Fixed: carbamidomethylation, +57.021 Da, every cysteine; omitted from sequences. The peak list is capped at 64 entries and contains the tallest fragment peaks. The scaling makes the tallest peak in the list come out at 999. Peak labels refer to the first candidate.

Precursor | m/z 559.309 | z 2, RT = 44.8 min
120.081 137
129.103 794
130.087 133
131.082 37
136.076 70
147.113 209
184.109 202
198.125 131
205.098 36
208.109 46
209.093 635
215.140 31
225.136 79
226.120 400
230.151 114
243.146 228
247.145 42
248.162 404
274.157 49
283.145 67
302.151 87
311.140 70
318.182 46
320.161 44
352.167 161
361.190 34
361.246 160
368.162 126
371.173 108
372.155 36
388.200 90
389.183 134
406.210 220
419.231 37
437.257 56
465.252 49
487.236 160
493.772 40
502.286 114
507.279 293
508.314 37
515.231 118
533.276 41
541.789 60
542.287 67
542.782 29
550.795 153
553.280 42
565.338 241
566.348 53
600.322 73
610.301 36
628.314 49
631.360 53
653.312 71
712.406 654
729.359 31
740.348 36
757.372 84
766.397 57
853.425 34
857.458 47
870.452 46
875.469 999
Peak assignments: y7 (875.469) | y1-H2O (129.103) | y6 (712.406) | y2 (248.162) | b2-NH3 (226.120) | y5 (565.338) | b2 (243.146) | b3 (406.210) | y1 (147.113) | int(FGF) (352.167) | y3 (361.246) | prec-NH3^2+ (550.795) | imm F (120.081) | b3-NH3 (389.183) | y1-NH3 (130.087) | int(YFG) (368.162) | int(YFGF) (515.231) | y2-H2O (230.151) | y8^2+ (502.286) | b3-H2O (388.200) | b6 (757.372) | b2-H2O (225.136) | imm Y (136.076) | int(YF) (311.140) | int(YF-CO) (283.145) | int(FGFI) (465.252) | y7-H2O (857.458) | b7 (870.452) | int(GFI) (318.182) | b4 (553.280) | y8-NH3^2+ (493.772) | int(GFIT) (419.231) | y4 (508.314) | int(FG) (205.098) | b6-NH3 (740.348) | b5 (610.301) | b7-NH3 (853.425) | int(IT) (215.140)
Likeliest peptide: NKYFGFITK
Reliability: almost certain, 99%
Runners-up: none close
Modifications: none
Elemental formula: C55H80N12O13
Theoretical neutral mass: 1116.5968 Da
From protein: C-Jun-amino-terminal kinase-interacting protein 1 (MAPK8IP1, Q9UQF2)
Residues: 654-662
Measured neutral mass: 1116.603 Da
Residues whose order the peaks leave open: none

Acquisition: The biological material was derived from Homo sapiens. Method used for fragmentation: HCD.